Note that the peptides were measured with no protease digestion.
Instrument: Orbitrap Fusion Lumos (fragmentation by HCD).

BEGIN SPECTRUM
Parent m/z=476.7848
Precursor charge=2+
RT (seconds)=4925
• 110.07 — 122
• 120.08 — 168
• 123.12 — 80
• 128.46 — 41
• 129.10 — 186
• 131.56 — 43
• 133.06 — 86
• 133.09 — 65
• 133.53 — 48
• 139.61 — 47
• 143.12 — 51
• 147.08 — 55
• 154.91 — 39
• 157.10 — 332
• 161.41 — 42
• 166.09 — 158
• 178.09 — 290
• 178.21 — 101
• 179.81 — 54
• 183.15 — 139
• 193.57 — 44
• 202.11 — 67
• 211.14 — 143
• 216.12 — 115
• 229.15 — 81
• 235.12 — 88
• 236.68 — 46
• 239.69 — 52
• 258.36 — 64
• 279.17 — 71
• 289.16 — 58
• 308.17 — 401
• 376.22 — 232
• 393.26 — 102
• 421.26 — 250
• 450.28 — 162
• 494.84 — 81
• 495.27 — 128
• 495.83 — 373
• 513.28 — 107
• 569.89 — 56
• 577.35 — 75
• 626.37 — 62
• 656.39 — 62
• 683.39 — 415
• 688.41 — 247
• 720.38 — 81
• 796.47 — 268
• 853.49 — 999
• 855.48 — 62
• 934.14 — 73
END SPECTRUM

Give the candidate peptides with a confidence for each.
* VGLGLHPLF (almost certain, 99%)

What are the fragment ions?
166.09 y1, 279.17 y2, 376.22 y3, 513.28 y4, 626.37 y5, 683.39 y6, 796.47 y7, 853.49 y8, 157.10 b2, 577.35 b6, 495.27 y4-H2O, 656.39 b7-H2O, 129.10 a2, 183.15 int PL-CO, 211.14 int PL, 235.12 int HP, 308.17 int GLH, 421.26 int LGLH, 110.07 H immonium, 120.08 F immonium

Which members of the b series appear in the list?
b2 and b6.

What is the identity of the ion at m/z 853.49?
m/z 853.49 is due to y8, that is, the last 8 residues (GLGLHPLF), charge 1+.

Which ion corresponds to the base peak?
Identity of m/z 853.49: y8 - the last 8 residues (GLGLHPLF), charge 1+.

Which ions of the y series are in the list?
y1, y2, y3, y4, y5, y6, y7 and y8.